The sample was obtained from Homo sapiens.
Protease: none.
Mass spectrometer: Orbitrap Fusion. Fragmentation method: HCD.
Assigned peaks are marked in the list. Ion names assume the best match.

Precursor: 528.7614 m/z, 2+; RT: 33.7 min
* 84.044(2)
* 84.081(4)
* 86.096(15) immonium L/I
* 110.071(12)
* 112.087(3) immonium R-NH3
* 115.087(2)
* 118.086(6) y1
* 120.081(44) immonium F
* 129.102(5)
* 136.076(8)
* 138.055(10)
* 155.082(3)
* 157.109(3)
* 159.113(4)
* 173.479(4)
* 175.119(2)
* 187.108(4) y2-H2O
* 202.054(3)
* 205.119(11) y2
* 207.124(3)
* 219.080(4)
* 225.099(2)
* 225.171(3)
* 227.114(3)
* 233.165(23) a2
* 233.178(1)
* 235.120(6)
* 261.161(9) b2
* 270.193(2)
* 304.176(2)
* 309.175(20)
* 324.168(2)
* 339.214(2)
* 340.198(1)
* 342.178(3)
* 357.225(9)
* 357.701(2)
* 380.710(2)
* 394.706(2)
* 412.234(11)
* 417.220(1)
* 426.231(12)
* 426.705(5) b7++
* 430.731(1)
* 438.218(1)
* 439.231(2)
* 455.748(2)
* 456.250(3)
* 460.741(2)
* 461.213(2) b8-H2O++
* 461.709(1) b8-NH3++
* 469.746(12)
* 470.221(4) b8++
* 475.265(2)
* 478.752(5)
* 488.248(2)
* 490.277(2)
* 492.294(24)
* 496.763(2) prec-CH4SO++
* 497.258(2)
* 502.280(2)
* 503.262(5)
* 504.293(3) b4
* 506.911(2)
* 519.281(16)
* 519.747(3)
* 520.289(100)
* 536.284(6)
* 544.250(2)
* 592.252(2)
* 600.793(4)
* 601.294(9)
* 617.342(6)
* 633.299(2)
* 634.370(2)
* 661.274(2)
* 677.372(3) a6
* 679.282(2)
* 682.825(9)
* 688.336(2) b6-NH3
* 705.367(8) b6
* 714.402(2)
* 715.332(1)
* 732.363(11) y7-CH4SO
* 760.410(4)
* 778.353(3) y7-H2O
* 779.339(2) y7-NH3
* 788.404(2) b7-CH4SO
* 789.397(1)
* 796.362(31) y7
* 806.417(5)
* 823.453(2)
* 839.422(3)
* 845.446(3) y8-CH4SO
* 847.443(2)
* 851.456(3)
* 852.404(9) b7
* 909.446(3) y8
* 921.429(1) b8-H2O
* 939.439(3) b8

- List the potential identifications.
  FLSRSNM[Oxidation]SV
Probability: 0.99
Likely interfering peptide: RLSYPPHSV (2+, m/z 528.29): 270.193 b2, 342.178 y3, 357.225 b3, 439.231 y4, 520.289 b4, 536.284 y5, 617.342 b5, 851.456 b7